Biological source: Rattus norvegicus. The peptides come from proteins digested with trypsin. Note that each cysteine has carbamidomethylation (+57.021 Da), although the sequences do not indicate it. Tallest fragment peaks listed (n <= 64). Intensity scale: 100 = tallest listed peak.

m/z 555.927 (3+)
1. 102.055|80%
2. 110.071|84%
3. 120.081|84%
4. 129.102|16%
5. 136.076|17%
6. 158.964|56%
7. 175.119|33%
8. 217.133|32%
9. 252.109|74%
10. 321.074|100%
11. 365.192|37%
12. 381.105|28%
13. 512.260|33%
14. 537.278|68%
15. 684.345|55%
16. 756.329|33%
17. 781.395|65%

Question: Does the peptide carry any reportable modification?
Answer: No reportable modification.

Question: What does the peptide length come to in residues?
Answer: Peptide length = 13 residues.

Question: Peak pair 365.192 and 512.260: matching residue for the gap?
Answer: Between the peaks lies a gap of 147.068, matching phenylalanine (F), for which the residue mass is 147.068.

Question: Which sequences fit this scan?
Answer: HNLFEDEPFAQYR - high

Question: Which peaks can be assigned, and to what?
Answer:
102.055: imm. E
110.071: imm. H
120.081: imm. F
136.076: imm. Y
175.119: y1
252.109: b2
365.192: b3
512.260: b4
537.278: y4
684.345: y5
756.329: b6
781.395: y6

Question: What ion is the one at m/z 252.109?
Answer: Identity of m/z 252.109: b2 - the first 2 residues (HN), charge 1+.

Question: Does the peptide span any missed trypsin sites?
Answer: Count: 0.